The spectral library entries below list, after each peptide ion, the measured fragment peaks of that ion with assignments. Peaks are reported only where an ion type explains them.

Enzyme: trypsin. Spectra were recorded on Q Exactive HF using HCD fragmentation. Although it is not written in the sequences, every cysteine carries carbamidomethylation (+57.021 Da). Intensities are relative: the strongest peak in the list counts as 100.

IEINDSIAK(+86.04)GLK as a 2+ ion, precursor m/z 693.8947
- 200.139,3 internal IN-CO
- 215.139,48 a_2
- 225.123,2 b_2-H2O
- 228.134,10 internal IN
- 243.134,100 b_2
- 260.197,2 y_2
- 317.218,15 y_3
- 339.166,3 internal EIN-H2O
- 356.218,8 b_3
- 357.176,3 internal EIN
- 430.194,2 internal INDS
- 470.260,3 b_4
- 516.288,6 y_9(2+)
- 531.351,11 y_4
- 564.322,2 y_10-NH3(2+)
- 572.832,6 y_10(2+)
- 602.387,17 y_5
- 715.470,13 y_6
- 802.503,19 y_7
- 917.530,52 y_8
- 1013.564,5 y_9-H2O
- 1014.548,9 y_9-NH3
- 1031.573,63 y_9
- 1126.638,2 y_10-H2O
- 1127.634,6 y_10-NH3
- 1144.657,42 y_10
- 1255.685,3 y_11-H2O
- 1256.674,4 y_11-NH3
- 1273.696,5 y_11
Reliability: 90%